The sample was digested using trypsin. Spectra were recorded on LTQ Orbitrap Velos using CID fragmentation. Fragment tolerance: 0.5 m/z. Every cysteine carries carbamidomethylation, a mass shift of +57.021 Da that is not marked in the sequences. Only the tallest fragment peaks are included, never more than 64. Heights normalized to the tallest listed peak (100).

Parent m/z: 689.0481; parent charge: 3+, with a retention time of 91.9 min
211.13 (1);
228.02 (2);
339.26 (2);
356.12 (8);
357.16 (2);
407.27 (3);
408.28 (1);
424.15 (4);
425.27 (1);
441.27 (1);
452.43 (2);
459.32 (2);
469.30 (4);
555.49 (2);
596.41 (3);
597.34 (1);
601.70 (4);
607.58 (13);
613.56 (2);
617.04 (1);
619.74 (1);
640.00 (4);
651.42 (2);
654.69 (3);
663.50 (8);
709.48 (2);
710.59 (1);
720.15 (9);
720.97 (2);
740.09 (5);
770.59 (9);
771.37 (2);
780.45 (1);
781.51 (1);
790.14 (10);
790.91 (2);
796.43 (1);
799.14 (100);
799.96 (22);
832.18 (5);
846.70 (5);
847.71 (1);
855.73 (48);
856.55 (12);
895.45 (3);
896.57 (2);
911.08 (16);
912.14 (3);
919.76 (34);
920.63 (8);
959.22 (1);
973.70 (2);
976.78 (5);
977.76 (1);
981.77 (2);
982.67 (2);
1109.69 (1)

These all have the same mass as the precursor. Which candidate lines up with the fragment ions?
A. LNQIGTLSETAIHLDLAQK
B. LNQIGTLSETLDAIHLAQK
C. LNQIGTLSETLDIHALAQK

B fits best. In terms of matched b and y ions, the counts are 15 for A, 19 for B and 17 for C.

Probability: 99%
Fragment annotation: 799.14 = y15(2+) | 855.73 = y16(2+) | 919.76 = y17(2+) | 607.58 = y17-H2O(3+) | 790.14 = y15-H2O(2+) | 720.15 = y13(2+) | 770.59 = y14(2+) | 356.12 = b3 | 663.50 = y12(2+) | 976.78 = y18(2+) | 469.30 = b4 | 596.41 = y5 | 895.45 = y8 | 339.26 = b3-NH3 | 896.57 = y8 13C | 357.16 = b3 13C | 597.34 = y5 13C